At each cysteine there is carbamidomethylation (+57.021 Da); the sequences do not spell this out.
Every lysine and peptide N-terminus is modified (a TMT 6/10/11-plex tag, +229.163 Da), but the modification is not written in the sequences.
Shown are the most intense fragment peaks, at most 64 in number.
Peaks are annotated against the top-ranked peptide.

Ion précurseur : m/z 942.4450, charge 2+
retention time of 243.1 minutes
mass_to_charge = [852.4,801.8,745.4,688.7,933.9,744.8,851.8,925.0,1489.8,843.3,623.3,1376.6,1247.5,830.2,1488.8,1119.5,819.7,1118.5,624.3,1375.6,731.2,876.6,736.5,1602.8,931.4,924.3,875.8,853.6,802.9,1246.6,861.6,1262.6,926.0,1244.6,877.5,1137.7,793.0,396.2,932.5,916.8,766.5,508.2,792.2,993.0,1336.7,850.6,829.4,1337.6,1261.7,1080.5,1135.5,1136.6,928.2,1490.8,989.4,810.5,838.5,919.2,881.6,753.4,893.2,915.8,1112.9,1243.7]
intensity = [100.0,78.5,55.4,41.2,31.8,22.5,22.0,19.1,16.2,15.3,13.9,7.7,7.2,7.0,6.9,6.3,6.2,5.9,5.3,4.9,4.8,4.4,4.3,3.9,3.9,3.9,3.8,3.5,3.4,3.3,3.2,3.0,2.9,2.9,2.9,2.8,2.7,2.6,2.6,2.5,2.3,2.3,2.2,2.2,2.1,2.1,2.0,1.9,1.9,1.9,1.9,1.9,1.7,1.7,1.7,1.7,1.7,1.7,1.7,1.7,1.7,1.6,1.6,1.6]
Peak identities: y3 at 396.2; b2 at 508.2; b3 at 623.3; b3 iso1 at 624.3; y6 at 766.5; parent-H2O(2+) at 933.9; b7 at 1118.5; y10-NH3 at 1244.6; b8 at 1246.6; b9 at 1375.6; y11 at 1376.6; b10 at 1488.8
Ranked matches:
* YDDPPDWQEILTY (highly likely, 90%)
Theoretical neutral mass: 1882.8828 Da
Matched intensity: 15%
Backbone bonds with an ion: 6 of 12
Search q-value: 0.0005
Taxon: Rattus norvegicus
Measured neutral mass: 1882.875 Da

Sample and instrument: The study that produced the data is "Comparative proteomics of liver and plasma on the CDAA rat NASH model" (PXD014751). Source species: Rattus norvegicus. Experimental condition: strain: Han Wistar (RjHan:WI); time: 12 weeks on diet; diet: CDAA and CSAA animals mixed in one TMT plex. Protein digestion was performed with trypsin. These are CID spectra acquired on Orbitrap Fusion Lumos. MS2 resolution: low (0.5 m/z tolerance).